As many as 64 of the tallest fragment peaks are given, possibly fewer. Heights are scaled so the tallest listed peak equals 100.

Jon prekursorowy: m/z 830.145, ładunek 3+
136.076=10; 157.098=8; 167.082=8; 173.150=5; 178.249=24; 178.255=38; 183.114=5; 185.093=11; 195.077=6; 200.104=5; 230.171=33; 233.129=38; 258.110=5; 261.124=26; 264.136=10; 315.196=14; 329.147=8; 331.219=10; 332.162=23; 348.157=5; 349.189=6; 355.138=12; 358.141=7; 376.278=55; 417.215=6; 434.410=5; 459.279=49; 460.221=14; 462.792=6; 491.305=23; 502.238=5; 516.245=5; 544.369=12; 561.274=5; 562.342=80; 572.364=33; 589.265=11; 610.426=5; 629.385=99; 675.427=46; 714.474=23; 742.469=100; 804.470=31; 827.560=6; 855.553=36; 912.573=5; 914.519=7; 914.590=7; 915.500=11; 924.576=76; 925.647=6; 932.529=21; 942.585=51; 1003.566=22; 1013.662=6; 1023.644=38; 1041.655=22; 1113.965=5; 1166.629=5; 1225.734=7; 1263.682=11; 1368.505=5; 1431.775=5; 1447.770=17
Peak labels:
376.28 y1 +K[+229.1629]
491.31 y2 +D
562.34 y3 +A
675.43 y4 +I
804.47 y5 +E
932.53 y6 +Q
1003.57 y7 +A
1166.63 y8 +Y
1263.68 y9 +P
1447.77 y11 +PS
331.22 b1 +[+229.1629]-T
459.28 b2 +Q
572.36 b3 +I
629.39 b4 +G
742.47 b5 +I
855.55 b6 +I
942.59 b7 +S
1041.66 b8 +V
1225.73 b10 +PS
914.52 y6-18
915.50 y6-17
924.58 b7-18
1023.64 b8-18
544.37 a3
714.47 a5
827.56 a6
914.59 a7
1013.66 a8
157.10 internal PS-28
167.08 internal PS-18
185.09 internal PS
200.10 internal AQ
233.13 internal PY-28
258.11 internal QE
261.12 internal PY
329.15 internal AQE
332.16 internal PYA
348.16 internal SPY
460.22 internal PYAQ
516.25 internal PSPYA
589.27 internal PYAQE
136.08 imm(Y)
230.17 whole tag
Peptide: [+229.1629]-TQIGIISVPSPYAQEIADK[+229.1629] (firm, 99%)
Modified residues: a TMT 6/10/11-plex tag on the N-terminus and a TMT 6/10/11-plex tag on K19
Formula: C107[13C]8H188N24[15N]2O34
Matched intensity: 86%
Bonds covered: 17 of 18
Protein match: Redox-sensing transcriptional repressor Rex (rex, B8FVF9)
Protein's organism: Desulfitobacterium hafniense
Stretches of unproven order: P9-S10

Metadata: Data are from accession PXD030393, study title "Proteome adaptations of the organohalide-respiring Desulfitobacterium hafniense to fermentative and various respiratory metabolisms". organism=Desulfitobacterium hafniense DCB-2. Sample conditions: strain: DCB-2; material: cells; extract: OFF-Gel peptide fraction; fraction: 03. Protease used: trypsin. MS2 spectra: HCD, acquired on Orbitrap Fusion Lumos.